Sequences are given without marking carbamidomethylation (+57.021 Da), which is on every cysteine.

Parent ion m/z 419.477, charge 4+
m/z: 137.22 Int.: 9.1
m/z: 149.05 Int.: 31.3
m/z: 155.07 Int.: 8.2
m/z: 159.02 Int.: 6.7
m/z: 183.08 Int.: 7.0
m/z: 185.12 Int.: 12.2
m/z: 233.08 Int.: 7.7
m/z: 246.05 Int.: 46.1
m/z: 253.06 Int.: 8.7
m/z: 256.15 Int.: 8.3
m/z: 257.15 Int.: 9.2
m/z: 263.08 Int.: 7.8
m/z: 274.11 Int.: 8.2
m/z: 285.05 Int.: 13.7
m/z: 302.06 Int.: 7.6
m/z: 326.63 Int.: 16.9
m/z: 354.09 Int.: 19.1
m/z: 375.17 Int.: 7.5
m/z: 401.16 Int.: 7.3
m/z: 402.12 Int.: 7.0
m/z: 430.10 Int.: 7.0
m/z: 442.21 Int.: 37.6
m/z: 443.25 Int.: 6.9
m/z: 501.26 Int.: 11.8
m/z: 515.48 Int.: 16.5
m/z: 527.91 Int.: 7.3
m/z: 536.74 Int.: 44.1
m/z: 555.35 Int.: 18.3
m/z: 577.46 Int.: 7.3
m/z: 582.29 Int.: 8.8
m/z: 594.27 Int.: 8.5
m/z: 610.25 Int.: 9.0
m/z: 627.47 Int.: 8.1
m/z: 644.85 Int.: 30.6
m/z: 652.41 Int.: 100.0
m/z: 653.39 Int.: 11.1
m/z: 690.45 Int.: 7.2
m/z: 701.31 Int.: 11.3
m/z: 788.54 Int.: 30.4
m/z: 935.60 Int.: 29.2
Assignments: y1 at 185.12, y2 at 256.15, y3 at 442.21, y4 at 555.35, y5 at 652.41, y5++ at 326.63, y6 at 788.54, y7 at 935.60, y8++ at 536.74, y9++ at 594.27, y10++ at 644.85, b2 at 274.11, y8-H2O++ at 527.91, a2 at 246.05, y11++ or b11-H2O++ at 701.31, imm(W) at 159.02, y3 13C at 443.25, y5 13C at 653.39
Best match: ICLTDHFK[+8.0142]PLWAR[+10.0083] (high)
Formula: C65[13C]12H117N15[15N]6O18S; Calculated mass: 1673.8831 Da; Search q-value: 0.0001; Protein match: Ubiquitin-fold modifier-conjugating enzyme 1 (UFC1, Q9Y3C8); Precursor neutral mass: 1673.879 Da

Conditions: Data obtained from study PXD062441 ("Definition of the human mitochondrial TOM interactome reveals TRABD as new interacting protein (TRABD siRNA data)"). Sample organism: Homo sapiens. The study maps the human mitochondrial TOM complex interactome and identifies TRABD as a new interactor. In this dataset, HEK293 cells were treated with TRABD siRNA or non-targeting siRNA, SILAC labelled, and lysates were mixed to measure the effect of TRABD knockdown on the cellular proteome, in four biological replicates with a label switch. Sample details: strain: HEK293 Flp-In T-REx; material: whole cell lysate; medium: SILAC DMEM high glucose with 10% dialyzed FBS; time: 72 h after siRNA transfection; silac mix: TRABD siRNA versus non-targeting siRNA. Digestion protease: trypsin. Instrument and fragmentation method: Orbitrap Ascend, HCD. Fragment masses are of low resolution, good to about 0.5 m/z.